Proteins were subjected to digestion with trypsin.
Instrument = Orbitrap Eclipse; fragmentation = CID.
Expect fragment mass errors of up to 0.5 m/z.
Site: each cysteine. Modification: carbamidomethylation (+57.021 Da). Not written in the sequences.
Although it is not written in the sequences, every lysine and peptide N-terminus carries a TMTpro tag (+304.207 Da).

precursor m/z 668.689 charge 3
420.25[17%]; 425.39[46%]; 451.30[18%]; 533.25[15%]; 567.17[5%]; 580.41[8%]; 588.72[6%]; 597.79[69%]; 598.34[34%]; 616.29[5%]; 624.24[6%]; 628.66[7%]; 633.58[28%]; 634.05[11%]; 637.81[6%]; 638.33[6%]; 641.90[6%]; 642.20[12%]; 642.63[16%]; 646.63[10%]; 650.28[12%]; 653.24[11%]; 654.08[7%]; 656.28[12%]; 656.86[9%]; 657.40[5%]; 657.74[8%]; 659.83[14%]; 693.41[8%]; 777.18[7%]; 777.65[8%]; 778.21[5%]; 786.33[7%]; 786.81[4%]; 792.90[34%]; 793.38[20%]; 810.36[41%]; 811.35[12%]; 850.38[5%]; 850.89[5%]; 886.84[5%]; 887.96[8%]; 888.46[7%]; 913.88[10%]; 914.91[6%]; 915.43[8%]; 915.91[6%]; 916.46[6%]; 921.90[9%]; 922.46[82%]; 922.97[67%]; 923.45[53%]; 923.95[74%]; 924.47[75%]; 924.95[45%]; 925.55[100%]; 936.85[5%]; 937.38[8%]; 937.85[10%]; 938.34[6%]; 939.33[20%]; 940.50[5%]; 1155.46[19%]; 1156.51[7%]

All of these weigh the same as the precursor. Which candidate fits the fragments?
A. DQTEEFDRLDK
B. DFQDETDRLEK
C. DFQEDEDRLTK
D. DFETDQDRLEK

Candidate B: DFQDETDRLEK. Ion types: b and y; matched: 5 for A, 14 for B, 8 for C and 10 for D.

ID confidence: 99%
What each peak is: 451.30 [y1]; 580.41 [y2]; 693.41 [y3]; 425.39 [y4++]; 533.25 [y6++]; 597.79 [y7++]; 792.90 [y10++]; 420.25 [b1]; 567.17 [b2]; 810.36 [b4]; 939.33 [b5]; 1155.46 [b7]; 656.28 [b8++]; 777.65 [b10++]; 811.35 [b4 isotope]; 940.50 [b5 isotope]; 1156.51 [b7 isotope]